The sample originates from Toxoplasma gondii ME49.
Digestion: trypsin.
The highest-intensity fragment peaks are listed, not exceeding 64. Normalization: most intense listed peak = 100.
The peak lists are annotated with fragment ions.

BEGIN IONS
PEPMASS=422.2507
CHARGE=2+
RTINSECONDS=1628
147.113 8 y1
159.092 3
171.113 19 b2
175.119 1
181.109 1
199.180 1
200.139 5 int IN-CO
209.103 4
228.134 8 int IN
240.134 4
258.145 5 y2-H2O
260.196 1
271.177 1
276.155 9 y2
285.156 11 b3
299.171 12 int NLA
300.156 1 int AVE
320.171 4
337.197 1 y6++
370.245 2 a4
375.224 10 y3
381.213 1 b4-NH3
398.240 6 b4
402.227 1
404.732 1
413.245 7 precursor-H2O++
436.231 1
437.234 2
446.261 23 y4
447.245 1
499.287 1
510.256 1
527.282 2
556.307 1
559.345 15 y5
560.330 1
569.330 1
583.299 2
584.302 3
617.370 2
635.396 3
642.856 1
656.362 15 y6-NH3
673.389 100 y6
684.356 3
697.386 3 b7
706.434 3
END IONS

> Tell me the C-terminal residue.
K, that is, lysine.

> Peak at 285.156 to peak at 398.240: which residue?
The residue matching the gap of 113.084 is leucine or isoleucine (L/I), residue mass 113.084.

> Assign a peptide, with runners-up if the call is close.
1. GINLAVEK (0.99)

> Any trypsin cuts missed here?
There are none.

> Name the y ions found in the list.
y1, y2, y3, y4, y5 and y6.

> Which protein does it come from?
Heat shock protein HSP60 (HSP60, A0A125YNH2), residues 141 to 148.

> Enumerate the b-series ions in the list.
b2, b3, b4 and b7.